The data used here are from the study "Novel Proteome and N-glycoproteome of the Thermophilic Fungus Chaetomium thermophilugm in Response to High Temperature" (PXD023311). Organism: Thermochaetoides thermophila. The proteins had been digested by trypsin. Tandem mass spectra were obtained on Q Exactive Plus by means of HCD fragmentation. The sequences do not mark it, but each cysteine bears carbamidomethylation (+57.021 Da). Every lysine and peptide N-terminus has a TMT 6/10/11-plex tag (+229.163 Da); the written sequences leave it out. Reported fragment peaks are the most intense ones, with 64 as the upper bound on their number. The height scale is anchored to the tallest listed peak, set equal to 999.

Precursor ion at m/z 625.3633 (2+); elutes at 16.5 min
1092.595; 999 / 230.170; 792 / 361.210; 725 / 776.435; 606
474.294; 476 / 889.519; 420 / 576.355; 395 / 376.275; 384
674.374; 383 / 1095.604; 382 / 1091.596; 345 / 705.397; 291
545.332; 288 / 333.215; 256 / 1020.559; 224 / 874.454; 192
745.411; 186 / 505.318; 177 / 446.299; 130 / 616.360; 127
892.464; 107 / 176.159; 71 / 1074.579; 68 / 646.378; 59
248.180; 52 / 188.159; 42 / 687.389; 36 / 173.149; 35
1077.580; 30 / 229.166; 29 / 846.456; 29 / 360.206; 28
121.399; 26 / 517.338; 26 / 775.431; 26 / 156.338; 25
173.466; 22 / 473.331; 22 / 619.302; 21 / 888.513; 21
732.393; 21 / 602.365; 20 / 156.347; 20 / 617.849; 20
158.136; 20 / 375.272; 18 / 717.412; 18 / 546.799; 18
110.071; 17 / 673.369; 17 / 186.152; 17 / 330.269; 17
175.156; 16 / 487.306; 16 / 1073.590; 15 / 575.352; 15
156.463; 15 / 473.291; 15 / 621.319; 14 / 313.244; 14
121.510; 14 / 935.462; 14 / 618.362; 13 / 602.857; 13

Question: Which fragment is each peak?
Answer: 376.275 [y1 +K] | 505.318 [y2 +E] | 576.355 [y3 +A] | 705.397 [y4 +E] | 776.435 [y5 +A] | 889.519 [y6 +I] | 361.210 [b1 +M] | 474.294 [b2 +I] | 545.332 [b3 +A] | 674.374 [b4 +E] | 745.411 [b5 +A] | 874.454 [b6 +E] | 487.306 [y2-H2O] | 687.389 [y4-H2O] | 333.215 [a1] | 446.299 [a2] | 517.338 [a3] | 646.378 [a4] | 717.412 [a5] | 846.456 [a6] | 616.360 [prec-H2O++] | 230.170 [whole tag]

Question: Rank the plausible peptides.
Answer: MIAEAEK
Posterior probability: 0.99

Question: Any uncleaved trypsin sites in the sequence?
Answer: Zero.

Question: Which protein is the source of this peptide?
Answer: Endoplasmic reticulum chaperone BiP (CTHT_0044200, G0S916, Chaetomium thermophilum), residues 551 to 557; the same sequence is also encoded elsewhere (other genes: 1).

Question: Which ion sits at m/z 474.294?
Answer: At m/z 474.294: b2, corresponding to the first 2 residues (MI), charge 1+.

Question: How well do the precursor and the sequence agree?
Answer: Calculated m/z: 625.3650; error: -2.6 ppm.